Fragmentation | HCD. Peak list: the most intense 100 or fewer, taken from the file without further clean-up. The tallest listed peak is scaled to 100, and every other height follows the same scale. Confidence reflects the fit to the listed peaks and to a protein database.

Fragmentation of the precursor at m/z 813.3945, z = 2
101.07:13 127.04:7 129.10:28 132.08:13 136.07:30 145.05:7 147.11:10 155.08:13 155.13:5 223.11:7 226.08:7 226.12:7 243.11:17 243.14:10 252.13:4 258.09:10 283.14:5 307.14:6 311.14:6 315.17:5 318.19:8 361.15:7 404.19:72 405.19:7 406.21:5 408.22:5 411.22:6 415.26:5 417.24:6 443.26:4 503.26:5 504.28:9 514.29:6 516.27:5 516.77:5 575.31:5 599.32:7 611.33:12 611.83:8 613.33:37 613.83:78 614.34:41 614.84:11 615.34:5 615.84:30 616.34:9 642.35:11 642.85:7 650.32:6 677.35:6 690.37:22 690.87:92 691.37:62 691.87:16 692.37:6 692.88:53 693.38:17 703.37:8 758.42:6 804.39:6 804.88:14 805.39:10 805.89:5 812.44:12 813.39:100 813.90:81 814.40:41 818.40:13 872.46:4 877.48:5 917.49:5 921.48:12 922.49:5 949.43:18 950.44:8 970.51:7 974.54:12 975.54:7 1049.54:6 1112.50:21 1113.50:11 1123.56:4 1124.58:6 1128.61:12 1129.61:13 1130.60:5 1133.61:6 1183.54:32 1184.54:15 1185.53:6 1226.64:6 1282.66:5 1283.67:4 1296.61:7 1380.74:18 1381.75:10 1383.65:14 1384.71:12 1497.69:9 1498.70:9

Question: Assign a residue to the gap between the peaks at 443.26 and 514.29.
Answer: Subtraction gives 71.03, which matches the residue mass of alanine (A) (71.04).

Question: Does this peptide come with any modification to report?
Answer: No, none.

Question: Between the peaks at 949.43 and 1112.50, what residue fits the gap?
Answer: Observed difference: 163.07. Matching residue: tyrosine (Y). Residue mass: 163.06.

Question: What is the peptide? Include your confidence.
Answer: KNSIAYMDQASGNVK
How sure: almost certain, 99%

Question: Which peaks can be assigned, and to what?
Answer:
- immonium Q, 101.07
- y1-H2O, 129.10
- immonium Y, 136.07
- y1, 147.11
- b2-NH3, 226.12
- b2, 243.14
- int(NSI), 315.17
- a4, 415.26
- y4, 417.24
- b4, 443.26
- y5, 504.28
- b5, 514.29
- y6, 575.31
- y7, 703.37
- precursor-H2O++, 804.39
- precursor-NH3++, 804.88
- precursor-NH3++ M+1, 805.39
- precursor-NH3++ M+2, 805.89
- precursor++, 813.39
- precursor++ M+1, 813.90
- precursor++ M+2, 814.40
- y8, 818.40
- y9, 949.43
- y9 M+1, 950.44
- y10, 1112.50
- y10 M+1, 1113.50
- y11, 1183.54
- y11 M+1, 1184.54
- y12, 1296.61
- y13, 1383.65
- y14, 1497.69
- y14 M+1, 1498.70

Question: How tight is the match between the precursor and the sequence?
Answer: The m/z calculates to 813.4012, so the error is -8.3 ppm.

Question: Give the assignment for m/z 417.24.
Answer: You are looking at y4 at m/z 417.24, which corresponds to the last 4 residues (GNVK), charge 1+.

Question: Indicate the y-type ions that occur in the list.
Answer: y1, y4, y5, y6, y7, y8, y9, y10, y11, y12, y13 and y14.